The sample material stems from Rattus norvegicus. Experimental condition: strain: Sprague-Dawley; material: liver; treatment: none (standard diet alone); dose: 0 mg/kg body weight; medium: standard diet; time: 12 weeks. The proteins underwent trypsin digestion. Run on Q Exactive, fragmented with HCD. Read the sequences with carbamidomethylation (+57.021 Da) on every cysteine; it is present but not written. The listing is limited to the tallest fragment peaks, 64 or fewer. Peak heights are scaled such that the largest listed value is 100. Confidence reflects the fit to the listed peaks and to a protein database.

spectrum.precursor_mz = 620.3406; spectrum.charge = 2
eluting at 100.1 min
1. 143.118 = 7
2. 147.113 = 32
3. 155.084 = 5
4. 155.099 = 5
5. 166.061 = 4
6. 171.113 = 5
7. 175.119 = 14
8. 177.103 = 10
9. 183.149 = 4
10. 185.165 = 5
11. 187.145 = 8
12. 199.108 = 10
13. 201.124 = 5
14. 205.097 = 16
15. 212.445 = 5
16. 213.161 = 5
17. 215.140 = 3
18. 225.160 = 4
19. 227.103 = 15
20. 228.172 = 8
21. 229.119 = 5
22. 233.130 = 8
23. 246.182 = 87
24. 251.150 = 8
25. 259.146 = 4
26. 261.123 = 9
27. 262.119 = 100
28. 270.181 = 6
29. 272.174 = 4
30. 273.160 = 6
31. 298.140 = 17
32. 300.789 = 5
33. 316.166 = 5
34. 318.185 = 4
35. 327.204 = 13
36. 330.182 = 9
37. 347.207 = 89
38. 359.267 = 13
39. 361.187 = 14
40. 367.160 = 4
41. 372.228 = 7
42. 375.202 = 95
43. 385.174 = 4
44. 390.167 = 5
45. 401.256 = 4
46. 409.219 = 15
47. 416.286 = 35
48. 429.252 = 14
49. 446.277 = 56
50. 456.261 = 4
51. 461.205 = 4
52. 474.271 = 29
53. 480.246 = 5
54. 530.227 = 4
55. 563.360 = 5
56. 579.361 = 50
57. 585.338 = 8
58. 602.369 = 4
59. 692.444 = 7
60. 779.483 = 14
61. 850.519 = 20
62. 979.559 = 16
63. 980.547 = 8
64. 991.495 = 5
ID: YPEASLPPLPR
How sure: very strong, 99%
Modifications: none
Formula: C58H90N14O16
Calculated monoisotopic mass: 1238.6659 Da
Intensity explained: 16%
Bonds covered: 7 of 10
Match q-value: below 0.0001
Precursor neutral mass: 1238.667 Da
Residues the ladder does not order: Y1-P2, P7-L9
Assignments:
m/z 175.119: y1
m/z 233.130: a2
m/z 261.123: b2
m/z 272.174: y2
m/z 390.167: b3
m/z 461.205: b4
m/z 530.227: b5-H2O
m/z 579.361: y5
m/z 692.444: y6
m/z 779.483: y7
m/z 850.519: y8
m/z 979.559: y9